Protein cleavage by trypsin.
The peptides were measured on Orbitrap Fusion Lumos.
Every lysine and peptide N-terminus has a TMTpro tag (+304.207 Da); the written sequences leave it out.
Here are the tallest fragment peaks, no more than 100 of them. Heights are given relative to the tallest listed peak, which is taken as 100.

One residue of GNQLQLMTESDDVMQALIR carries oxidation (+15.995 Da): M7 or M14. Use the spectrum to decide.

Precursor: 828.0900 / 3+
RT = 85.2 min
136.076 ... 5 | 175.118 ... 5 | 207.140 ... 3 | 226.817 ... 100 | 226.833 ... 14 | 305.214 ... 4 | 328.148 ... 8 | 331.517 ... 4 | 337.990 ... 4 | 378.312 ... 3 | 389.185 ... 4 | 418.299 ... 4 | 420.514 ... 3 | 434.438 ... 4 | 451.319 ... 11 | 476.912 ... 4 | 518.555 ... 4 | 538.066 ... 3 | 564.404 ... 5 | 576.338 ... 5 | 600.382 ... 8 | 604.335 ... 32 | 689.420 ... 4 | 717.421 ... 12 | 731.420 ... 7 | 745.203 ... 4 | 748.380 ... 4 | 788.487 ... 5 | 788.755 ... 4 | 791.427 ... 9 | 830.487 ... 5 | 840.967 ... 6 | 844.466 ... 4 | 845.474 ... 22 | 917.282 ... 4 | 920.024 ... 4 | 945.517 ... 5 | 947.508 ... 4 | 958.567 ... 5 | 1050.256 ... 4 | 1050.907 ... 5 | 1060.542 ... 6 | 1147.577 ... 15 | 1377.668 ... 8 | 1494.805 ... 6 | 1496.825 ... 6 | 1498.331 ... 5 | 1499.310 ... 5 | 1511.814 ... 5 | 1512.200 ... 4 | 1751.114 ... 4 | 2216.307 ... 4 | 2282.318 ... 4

M7 bears the modification, and the peptide is GNQLQLM(ox)TESDDVMQALIR. Ion(s) y6 at 731.420, y10 at 1147.577 and y12 at 1377.668: match for M7, no match for M14.

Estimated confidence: high, 99%
Fragment annotation: y1 (175.12), whole tag (305.21), int. QLM(ox) (389.19), a3 (576.34), y5 (600.38), b3 (604.34), a4 (689.42), b4 (717.42), y6 (731.42), y7 (830.49), b5 (845.47), y8 (945.52), b6 (958.57), y9 (1060.54), y10 (1147.58), y12 (1377.67)